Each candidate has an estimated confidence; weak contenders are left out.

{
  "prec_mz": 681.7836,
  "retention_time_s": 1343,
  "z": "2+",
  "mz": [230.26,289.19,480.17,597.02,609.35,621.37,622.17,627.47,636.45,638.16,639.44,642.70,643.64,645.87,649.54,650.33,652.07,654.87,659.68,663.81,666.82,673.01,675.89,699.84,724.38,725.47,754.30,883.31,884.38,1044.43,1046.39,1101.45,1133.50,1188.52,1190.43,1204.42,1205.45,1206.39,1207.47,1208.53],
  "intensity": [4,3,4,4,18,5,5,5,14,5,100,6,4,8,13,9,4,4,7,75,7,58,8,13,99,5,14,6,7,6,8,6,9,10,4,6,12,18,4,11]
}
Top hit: [TMT6plex]-SYEDC[Carbamidomethyl]C[Carbamidomethyl]GSR
Certainty: very strong
Lower-ranked matches: none
Mods: a TMT 6/10/11-plex tag on the N-terminus, carbamidomethylation on C5 and carbamidomethylation on C6 | Monoisotopic mass: 1361.5543 Da | Precursor mass error: -1.2 ppm | Bonds covered: 8 of 8 | Protein match: WW domain binding protein VOPP1 (VOPP1, Q96AW1) | Protein positions: 41-49 | Observed mass: 1361.553 Da | Stretches of unproven order: none
What each peak is: 639.44 (y5) | 754.30 (y6 +D) | 883.31 (y7 +E) | 1046.39 (y8 +Y) | 480.17 (b2 +[TMT6plex]-SY) | 609.35 (b3 +E) | 724.38 (b4 +D) | 884.38 (b5 +C[Carbamidomethyl]) | 1044.43 (b6 +C[Carbamidomethyl]) | 1101.45 (b7 +G) | 1188.52 (b8 +S) | 621.37 (y5-H2O) | 622.17 (y5-NH3) | 289.19 (a1) | 673.01 (p-H2O(2+)) | 725.47 (b4 iso1)

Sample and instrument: The specimen is from Homo sapiens. Peptides were produced with trypsin as the protease. The instrument in this experiment was Orbitrap Fusion Lumos; ions were fragmented by CID. Fragment masses are of low resolution, good to about 0.5 m/z.